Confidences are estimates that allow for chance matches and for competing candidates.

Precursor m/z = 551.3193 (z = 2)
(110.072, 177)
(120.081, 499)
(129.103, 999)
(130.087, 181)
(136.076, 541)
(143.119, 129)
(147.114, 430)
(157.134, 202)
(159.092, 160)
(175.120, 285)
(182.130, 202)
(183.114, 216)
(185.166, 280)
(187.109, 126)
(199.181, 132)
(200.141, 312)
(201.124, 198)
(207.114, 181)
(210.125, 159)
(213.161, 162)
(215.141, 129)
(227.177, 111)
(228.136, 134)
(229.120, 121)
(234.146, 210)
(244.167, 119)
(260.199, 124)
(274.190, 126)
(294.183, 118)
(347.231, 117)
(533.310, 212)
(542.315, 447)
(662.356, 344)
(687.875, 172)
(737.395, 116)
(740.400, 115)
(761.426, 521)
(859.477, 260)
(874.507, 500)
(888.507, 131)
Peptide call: QVIVEWLSK (near certain)
Theoretical neutral mass: 1100.6230 Da
Mass error: +1.0 ppm
Explained intensity: 49%
Precursor neutral mass: 1100.624 Da
Annotated peaks: y_1-H2O at 129.103, y_1-NH3 at 130.087, y_1 at 147.114, immonium W at 159.092, a_2 at 200.141, b_2-H2O at 210.125, b_2 at 228.136, y_2 at 234.146, y_3 at 347.231, y_4 at 533.310, precursor-H2O++ at 542.315, y_5 at 662.356, y_6 at 761.426, y_7 at 874.507

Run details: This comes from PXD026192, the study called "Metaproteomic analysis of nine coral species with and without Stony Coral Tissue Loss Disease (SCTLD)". Coral skeleton with tissue was lysed in 5% SDS by brushing and tip sonication, then reduced (DTT), alkylated (CAA) and trypsin-digested on micro S-traps; label-free bottom-up LC-MS/MS on an Orbitrap Fusion Lumos. Sample details: organism: Pseudodiploria strigosa; material: coral nubbin (tissue with skeleton). Cleaved with trypsin. Mass spectrometer used: Orbitrap Fusion Lumos.